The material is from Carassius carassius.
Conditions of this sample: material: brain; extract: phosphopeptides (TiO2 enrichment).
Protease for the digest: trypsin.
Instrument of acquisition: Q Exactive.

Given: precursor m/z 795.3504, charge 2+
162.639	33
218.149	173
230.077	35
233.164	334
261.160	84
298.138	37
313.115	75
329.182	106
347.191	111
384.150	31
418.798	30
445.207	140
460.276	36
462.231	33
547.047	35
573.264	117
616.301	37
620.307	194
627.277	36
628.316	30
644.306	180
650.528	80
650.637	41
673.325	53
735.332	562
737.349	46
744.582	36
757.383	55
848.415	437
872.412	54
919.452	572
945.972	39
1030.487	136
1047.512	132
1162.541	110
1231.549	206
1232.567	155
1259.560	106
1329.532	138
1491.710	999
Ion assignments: 218.149 = y2, 347.191 = y3, 460.276 = y4, 620.307 = y5, 735.332 = y6, 848.415 = y7, 919.452 = y8, 1047.512 = y9, 1162.541 = y10, 1329.532 = y11, 261.160 = b2, 329.182 = y3-H2O, 1030.487 = y9-NH3, 1231.549 = y11-H3PO4, 445.207 = b4-H3PO4, 573.264 = b5-H3PO4, 644.306 = b6-H3PO4, 757.383 = b7-H3PO4, 872.412 = b8-H3PO4, 233.164 = a2
ID: FIS(ph)DQAIDC(cam)IEAK
Match confidence: 99%
Mods: phosphorylation on S3 and carbamidomethylation on C9; Molecular formula: C65H105N16O26PS; Error: +1.1 ppm; Explained intensity: 66%; Backbone bonds with an ion: 10 of 12